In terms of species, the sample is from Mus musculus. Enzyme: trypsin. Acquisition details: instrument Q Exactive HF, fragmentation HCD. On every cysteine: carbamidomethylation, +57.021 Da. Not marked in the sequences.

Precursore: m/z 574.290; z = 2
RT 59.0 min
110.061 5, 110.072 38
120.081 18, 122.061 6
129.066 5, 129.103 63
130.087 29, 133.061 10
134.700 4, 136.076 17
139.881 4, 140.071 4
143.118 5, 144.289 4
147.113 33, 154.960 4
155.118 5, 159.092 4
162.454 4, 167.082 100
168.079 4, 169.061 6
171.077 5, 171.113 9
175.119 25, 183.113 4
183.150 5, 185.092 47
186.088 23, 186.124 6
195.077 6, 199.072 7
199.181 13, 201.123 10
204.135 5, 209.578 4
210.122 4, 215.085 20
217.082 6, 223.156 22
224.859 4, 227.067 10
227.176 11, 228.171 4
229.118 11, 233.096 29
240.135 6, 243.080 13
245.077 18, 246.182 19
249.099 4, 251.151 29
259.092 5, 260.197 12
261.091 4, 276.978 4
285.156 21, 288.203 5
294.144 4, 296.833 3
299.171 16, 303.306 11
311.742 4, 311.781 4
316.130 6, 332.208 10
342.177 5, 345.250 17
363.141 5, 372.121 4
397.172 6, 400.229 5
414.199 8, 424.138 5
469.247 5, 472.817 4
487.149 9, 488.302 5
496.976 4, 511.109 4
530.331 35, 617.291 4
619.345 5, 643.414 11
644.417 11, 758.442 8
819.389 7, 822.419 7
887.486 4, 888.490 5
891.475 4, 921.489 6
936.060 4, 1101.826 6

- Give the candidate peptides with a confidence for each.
  EMEDLGQVVK
How sure: very strong

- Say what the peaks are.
  y1-H2O+ = 129.103, y1-NH3+ = 130.087, y1+ = 147.113, y2-H2O+ = 228.171, a2+ = 233.096, b2-H2O+ = 243.080, y2+ = 246.182, b2+ = 261.091, internal GQV = 285.156, internal LGQ = 299.171, y3+ = 345.250, b3-H2O+ = 372.121, internal DLGQ = 414.199, b4-H2O+ = 487.149, y5+ = 530.331, y6+ = 643.414, y7+ = 758.442, y8+ = 887.486, y8+ isotope = 888.490

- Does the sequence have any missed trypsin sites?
  No site was missed.